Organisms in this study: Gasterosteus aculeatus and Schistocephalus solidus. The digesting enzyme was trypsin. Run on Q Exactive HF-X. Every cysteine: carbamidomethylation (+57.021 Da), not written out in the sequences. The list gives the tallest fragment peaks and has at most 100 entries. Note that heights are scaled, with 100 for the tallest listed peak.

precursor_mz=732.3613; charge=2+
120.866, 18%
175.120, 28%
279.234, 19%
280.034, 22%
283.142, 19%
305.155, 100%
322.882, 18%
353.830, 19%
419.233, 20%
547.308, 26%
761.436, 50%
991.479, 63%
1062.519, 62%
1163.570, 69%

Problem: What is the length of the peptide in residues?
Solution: It has 13 residues.

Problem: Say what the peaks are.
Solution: 1163.570 y10; 991.479 y8; 1062.519 y9; 761.436 y6; 175.120 y1; 547.308 y4; 283.142 b3-H2O

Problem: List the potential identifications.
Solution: ATQTADDTLQMIR 99%

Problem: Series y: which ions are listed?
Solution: y1, y4, y6, y8, y9 and y10.

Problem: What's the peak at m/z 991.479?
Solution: The signal at m/z 991.479 corresponds to y8, namely the last 8 residues (DDTLQMIR), charge 1+.

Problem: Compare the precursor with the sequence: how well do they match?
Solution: The calculated m/z is 732.3616, so the error is -0.4 ppm.